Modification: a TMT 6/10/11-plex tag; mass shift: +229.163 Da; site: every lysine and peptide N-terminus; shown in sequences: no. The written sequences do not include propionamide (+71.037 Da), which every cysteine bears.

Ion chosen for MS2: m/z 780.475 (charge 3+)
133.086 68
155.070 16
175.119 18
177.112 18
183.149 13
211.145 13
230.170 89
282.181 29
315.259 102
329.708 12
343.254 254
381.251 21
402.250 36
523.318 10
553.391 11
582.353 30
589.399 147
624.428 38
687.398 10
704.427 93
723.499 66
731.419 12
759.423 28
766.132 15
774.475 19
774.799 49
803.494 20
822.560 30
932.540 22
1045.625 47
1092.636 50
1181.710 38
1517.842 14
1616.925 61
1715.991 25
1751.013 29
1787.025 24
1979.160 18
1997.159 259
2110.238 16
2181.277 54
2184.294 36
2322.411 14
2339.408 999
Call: LPLAVVGSNTIIEVN[Deamidated]GKR (99%)
Modifications: deamidation on N15
Molecular formula: C99[13C]8H185N25[15N]2O30
Theoretical neutral mass: 2338.3990 Da
Explained intensity: 89%
Bonds covered: 13 of 17
Protein: Septin-7 (Septin7, O55131)
Taxon: Mus musculus
Precursor neutral mass: 2338.403 Da
Stretches of unproven order: P2-L3, G7-S8, N9-T10, G16-K17
Peak identities: y1 175.119 | int. PL-CO 183.149 | int. PL 211.145 | whole tag 230.170 | int. PLA 282.181 | a1 315.259 | b1 343.254 | int. PLAV 381.251 | y5^2 402.250 | y7^2 523.318 | b3 553.391 | y3 589.399 | b4 624.428 | y10^2 687.398 | y4 704.427 | b5 723.499 | y12^2 759.423 | precursor-H2O^3 774.475 | precursor-NH3^3 774.799 | y5 803.494 | b6 822.560 | y6 932.540 | y7 1045.625 | b10 1181.710 | y12 1517.842 | y13 1616.925 | y14 1715.991 | b15 1751.013 | y15 1787.025 | y17-H2O 1979.160 | y17 1997.159 | precursor 2339.408

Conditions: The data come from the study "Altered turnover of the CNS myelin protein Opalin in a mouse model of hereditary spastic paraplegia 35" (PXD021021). The biological source of the sample is Mus musculus. Sample details: material: brain myelin; mixed conditions: wild type and FA2H knockout at 6, 13 and 17 months. Digestion of the proteins employed trypsin. MS instrument: LTQ Orbitrap Velos. Charge deconvolution was applied to those fragments whose charge was readable.